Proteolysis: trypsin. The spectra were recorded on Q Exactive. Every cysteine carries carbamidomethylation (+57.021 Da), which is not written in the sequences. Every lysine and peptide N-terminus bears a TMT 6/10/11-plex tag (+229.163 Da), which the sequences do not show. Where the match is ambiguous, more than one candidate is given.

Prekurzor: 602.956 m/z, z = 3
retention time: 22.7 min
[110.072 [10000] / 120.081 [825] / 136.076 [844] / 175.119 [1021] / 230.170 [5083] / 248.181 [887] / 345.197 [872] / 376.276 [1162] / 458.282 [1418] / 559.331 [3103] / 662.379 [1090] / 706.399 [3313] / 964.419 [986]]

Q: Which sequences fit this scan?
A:
1. DLTFHGEMQTENR (0.99)

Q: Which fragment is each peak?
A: 110.072 (imm. H), 120.081 (imm. F), 175.119 (y1), 230.170 (whole tag), 345.197 (b1), 458.282 (b2), 559.331 (b3), 706.399 (b4), 964.419 (y8)

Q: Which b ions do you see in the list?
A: b1, b2, b3 and b4.

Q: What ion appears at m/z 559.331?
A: m/z 559.331, ion b3, the first 3 residues (DLT), charge 1+.

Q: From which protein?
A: Sucrase-isomaltase, intestinal (si, A0AC58HWA7), residues 133 to 145.